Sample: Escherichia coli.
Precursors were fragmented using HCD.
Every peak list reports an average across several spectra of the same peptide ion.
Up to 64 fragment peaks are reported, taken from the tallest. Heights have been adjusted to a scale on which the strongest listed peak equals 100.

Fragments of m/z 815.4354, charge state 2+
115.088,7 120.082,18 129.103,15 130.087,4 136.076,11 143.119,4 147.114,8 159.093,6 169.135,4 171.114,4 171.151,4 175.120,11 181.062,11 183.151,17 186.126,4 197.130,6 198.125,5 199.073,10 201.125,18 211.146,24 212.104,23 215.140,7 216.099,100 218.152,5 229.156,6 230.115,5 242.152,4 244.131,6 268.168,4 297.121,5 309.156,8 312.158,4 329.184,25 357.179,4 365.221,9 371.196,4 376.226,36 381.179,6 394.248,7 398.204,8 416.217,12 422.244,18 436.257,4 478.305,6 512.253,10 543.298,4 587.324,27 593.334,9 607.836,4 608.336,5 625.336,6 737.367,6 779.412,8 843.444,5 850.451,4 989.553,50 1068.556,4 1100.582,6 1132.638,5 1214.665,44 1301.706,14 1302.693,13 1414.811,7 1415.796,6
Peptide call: SQLSPQPLWDIFAK
Certainty: secure
Modified residues: none
Molecular formula: C77H116N18O21
Calculated monoisotopic mass: 1628.8562 Da
Cleavages seen: 10 of 13
Protein: Cytosol non-specific dipeptidase (pepD, P15288)
Position in protein: 5-18
Peaks accounted for: {"216.099": "b2", "989.553": "y8", "1214.665": "y10", "329.184": "b3", "211.146": "int PL", "120.082": "immonium F", "201.125": "y2-NH3", "183.151": "int PL-CO", "129.103": "y1-H2O", "1301.706": "y11", "1302.693": "y11 13C", "416.217": "b4", "512.253": "int PLWD", "199.073": "b2-NH3", "365.221": "y3", "593.334": "y5", "779.412": "y6", "147.114": "y1", "398.204": "b4-H2O", "625.336": "int PLWDI", "159.093": "immonium W", "478.305": "y4", "1100.582": "y9-NH3", "737.367": "int PQPLWD", "608.336": "y10²⁺ 13C", "218.152": "y2", "607.836": "y10²⁺", "312.158": "b3-NH3", "130.087": "y1-NH3", "436.257": "int PQPL", "242.152": "int QL"}